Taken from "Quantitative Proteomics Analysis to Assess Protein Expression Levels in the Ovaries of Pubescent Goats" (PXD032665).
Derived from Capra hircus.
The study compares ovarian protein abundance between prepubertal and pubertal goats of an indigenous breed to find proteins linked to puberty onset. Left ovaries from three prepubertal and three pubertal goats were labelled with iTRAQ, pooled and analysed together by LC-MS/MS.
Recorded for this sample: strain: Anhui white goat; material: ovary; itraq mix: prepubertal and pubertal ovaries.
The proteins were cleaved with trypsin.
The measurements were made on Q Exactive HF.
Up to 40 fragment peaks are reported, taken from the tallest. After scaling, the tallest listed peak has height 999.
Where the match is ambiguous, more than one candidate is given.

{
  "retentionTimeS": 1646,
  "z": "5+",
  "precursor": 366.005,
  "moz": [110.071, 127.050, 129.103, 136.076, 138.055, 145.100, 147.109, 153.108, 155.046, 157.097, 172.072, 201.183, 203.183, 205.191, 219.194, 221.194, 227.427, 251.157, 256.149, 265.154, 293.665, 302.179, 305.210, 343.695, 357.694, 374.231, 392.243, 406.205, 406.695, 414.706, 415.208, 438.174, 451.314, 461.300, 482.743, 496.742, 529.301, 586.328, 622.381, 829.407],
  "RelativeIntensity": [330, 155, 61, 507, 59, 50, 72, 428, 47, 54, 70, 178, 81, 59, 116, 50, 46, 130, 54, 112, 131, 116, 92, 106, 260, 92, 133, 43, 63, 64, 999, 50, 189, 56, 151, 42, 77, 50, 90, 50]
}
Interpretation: (+304.21)-SHGQDYLVGNK(+304.21) [99%]
PTMs: an iTRAQ 8-plex tag on the N-terminus and an iTRAQ 8-plex tag on K11
Formula: C66[13C]14H128N22[15N]2O24
Matched intensity: 63%
Backbone bonds with an ion: 8 of 10
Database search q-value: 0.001
Fragment annotation:
* 451.314 = y1
* 622.381 = y3
* 392.243 = b1
* 529.301 = b2
* 265.154 = b2++
* 586.328 = b3
* 293.665 = b3++
* 357.694 = b4++
* 829.407 = b5
* 415.208 = b5++
* 496.742 = b6++
* 256.149 = b2-H2O++
* 406.205 = b5-H2O++
* 406.695 = b5-NH3++
* 129.103 = int. VG-CO
* 157.097 = int. VG
* 172.072 = int. GN
* 438.174 = int. HGQD
* 110.071 = imm(H)
* 136.076 = imm(Y)
* 305.210 = whole tag